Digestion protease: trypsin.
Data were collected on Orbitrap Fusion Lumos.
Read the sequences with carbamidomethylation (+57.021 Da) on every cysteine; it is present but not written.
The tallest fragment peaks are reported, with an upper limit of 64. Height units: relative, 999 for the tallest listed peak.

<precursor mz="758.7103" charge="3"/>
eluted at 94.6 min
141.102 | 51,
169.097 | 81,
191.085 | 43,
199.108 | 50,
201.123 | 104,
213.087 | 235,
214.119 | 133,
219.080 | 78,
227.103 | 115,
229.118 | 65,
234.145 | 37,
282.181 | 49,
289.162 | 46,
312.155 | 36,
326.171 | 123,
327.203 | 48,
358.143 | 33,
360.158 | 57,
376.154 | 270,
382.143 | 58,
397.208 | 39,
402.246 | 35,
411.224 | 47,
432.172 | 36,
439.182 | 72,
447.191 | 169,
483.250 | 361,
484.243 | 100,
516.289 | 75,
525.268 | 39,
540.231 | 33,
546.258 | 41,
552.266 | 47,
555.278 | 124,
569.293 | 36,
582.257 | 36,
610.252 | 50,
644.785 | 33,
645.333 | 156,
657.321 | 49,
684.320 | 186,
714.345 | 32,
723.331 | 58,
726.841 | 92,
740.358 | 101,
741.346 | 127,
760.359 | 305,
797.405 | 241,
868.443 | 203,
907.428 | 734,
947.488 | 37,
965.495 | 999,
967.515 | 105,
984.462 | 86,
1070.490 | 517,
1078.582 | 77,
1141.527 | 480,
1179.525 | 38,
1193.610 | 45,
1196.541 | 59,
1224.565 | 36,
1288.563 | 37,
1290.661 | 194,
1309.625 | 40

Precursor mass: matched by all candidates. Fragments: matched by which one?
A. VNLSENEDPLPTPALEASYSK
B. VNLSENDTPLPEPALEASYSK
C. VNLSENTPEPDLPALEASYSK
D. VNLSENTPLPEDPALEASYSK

C
b and y ions matched to peaks: 14 for A, 14 for B, 19 for C and 14 for D.

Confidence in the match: 99%
Annotated peaks: 141.102 [PA-CO internal]; 169.097 [PA internal]; 199.108 [y3^2]; 201.123 [LS internal]; 213.087 [PD internal]; 214.119 [b2]; 227.103 [PE internal]; 229.118 [DL internal]; 234.145 [y2]; 282.181 [LPA internal]; 326.171 [PDL internal]; 327.203 [b3]; 397.208 [y3]; 411.224 [PALE internal]; 432.172 [SENT internal]; 439.182 [PEPD internal]; 483.250 [y9^2]; 484.243 [y4]; 525.268 [b5-H2O]; 552.266 [PEPDL internal]; 555.278 [y5]; 569.293 [PALEAS internal]; 657.321 [b6]; 684.320 [y6]; 740.358 [b7-H2O]; 741.346 [b7-NH3]; 797.405 [y7]; 868.443 [y8]; 947.488 [y9-H2O]; 965.495 [y9]; 984.462 [b9]; 1078.582 [y10]; 1179.525 [b11-NH3]; 1193.610 [y11]; 1196.541 [b11]; 1290.661 [y12]; 1309.625 [b12]